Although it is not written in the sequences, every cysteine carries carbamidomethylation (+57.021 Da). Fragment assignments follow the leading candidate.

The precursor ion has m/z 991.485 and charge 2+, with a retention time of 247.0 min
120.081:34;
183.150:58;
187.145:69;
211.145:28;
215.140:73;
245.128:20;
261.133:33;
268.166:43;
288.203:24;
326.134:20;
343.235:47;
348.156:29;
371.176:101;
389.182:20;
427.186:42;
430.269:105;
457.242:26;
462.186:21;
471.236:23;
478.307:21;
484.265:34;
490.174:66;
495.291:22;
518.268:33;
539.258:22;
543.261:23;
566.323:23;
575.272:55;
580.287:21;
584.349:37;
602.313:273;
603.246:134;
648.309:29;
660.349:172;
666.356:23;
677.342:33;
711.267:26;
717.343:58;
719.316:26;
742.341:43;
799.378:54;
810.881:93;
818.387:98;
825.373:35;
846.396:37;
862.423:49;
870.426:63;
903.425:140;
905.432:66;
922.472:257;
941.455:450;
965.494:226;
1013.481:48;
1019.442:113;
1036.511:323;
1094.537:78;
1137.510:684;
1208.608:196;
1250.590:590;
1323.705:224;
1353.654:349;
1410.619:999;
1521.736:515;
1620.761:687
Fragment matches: y12 1410.619, y14 1620.761, y10 1137.510, y11 1250.590, y6 602.313, y9-NH3 1019.442, y4 430.269, int PIC 371.176, y8 818.387, y14^2+ 810.881, b2 215.140, a2 187.145, y7 717.343, int PI-CO 183.150, y3 343.235, Imm-F 120.081, int PI 211.145, int FP 245.128
Sequences that fit:
- TLFPICLTW(+31.99)TDGDSPVK (90%)
Elemental formula: C89H136N20O29S; Monoisotopic mass: 1980.9503 Da; Share of listed intensity explained: 49%; Bonds covered: 10 of 16; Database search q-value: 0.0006; Protein's organism: Toxoplasma gondii; Measured neutral mass: 1980.955 Da

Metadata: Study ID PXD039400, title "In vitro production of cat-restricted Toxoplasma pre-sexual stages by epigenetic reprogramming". Species listed for the study: Homo sapiens and Toxoplasma gondii RH. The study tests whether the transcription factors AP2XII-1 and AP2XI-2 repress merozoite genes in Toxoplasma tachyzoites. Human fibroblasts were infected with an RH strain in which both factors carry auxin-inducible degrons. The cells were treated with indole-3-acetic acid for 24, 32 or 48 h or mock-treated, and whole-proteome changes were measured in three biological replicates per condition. Sample conditions: strain: RH AP2XII-1 mAID / AP2XI-2 mAID; material: infected human foreskin fibroblast cells; genotype: AP2XII-1 and AP2XI-2 conditional double knockdown (auxin-inducible degron); treatment: indole-3-acetic acid (AP2 depletion); time: 48 h; medium: DMEM with 10% fetal bovine serum. Peptides were generated by digestion with trypsin. Tandem mass spectra were obtained on Q Exactive HF.